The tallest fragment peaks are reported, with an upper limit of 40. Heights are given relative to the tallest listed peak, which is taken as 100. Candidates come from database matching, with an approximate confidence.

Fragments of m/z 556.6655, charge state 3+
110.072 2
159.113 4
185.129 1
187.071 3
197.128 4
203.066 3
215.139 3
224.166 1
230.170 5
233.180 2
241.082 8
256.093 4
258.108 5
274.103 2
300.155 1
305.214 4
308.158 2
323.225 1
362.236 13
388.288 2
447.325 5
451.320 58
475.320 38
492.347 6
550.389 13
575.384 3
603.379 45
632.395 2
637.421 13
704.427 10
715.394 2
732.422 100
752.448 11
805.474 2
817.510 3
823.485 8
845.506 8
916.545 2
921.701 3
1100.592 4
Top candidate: (tmtpro)-GIQEIADSVK(tmtpro)
P(correct): 99%
Elemental formula: C61[13C]14H128N14[15N]4O23
Share of listed intensity explained: 89%
Protein match: Pyruvate dehydrogenase protein X component, mitochondrial (PDHX, O00330)
Position in protein: 385-394
Protein's organism: Homo sapiens
Residues whose order the peaks leave open: none
Annotation: 185.129 is internal IA, 187.071 is internal AD, 203.066 is internal DS, 256.093 is internal ADS-H2O, 258.108 is internal QE, 274.103 is internal ADS, 300.155 is internal IAD, 305.214 is cleaved tag, 362.236 is b1, 447.325 is a2, 451.320 is y1, 475.320 is b2, 550.389 is y2, 575.384 is a3, 603.379 is b3, 637.421 is y3, 704.427 is a4, 715.394 is b4-NH3, 732.422 is b4, 752.448 is y4, 805.474 is y5-H2O, 817.510 is a5, 823.485 is y5, 845.506 is b5, 916.545 is b6, 1100.592 is b8-H2O

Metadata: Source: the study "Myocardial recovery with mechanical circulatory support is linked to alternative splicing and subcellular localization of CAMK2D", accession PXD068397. The sample originates from Homo sapiens. Digestion enzyme: trypsin. MS/MS acquired on Q Exactive HF-X. The software merged each recognised isotope cluster into one peak at charge 1.